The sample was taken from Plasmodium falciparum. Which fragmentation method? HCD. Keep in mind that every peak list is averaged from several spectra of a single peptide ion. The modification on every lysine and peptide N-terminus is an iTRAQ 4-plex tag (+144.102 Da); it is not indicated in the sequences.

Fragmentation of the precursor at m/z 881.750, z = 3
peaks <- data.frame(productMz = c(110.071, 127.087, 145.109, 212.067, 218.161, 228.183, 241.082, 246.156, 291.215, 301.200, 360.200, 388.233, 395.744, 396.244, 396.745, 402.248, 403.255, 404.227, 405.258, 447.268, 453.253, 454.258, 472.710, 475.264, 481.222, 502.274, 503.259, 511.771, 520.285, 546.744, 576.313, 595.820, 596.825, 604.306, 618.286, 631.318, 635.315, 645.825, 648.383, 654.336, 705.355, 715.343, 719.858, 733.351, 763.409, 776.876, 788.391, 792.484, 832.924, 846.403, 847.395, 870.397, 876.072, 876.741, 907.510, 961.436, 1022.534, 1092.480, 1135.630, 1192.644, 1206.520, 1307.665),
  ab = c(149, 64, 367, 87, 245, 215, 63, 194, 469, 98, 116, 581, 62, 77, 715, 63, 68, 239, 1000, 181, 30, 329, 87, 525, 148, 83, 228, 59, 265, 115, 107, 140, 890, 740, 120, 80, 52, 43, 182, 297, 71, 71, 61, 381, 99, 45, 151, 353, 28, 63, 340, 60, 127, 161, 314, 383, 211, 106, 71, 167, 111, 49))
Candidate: TTGAEENNMNMNGIDDKDNK
Est. probability: 0.99
PTMs: only the fixed ones
Calculated monoisotopic mass: 2642.2278 Da
Protein: Falcipain-3 (FP3, Q8IIL0)
Residues: 111-130
Order not fixed by the main ion series: T2-G3, M11-N12
Marked peaks:
- y1, 291.215
- y2, 405.258
- y3, 520.285
- y4, 792.484
- y4^2, 396.745
- y5, 907.510
- y5^2, 454.258
- y6, 1022.534
- y6^2, 511.771
- y7, 1135.630
- y8, 1192.644
- y8^2, 596.825
- b1, 246.156
- b3, 404.227
- b4, 475.264
- b5, 604.306
- b6, 733.351
- b7, 847.395
- b8, 961.436
- b9, 1092.480
- b10, 1206.520
- y2-NH3, 388.233
- y3-H2O, 502.274
- y3-NH3, 503.259
- b6-H2O, 715.343
- a1, 218.161
- a4, 447.268
- a5, 576.313
- a6, 705.355
- parent-NH3^3, 876.072
- internal-DDKD, 618.286
- intact tag, 145.109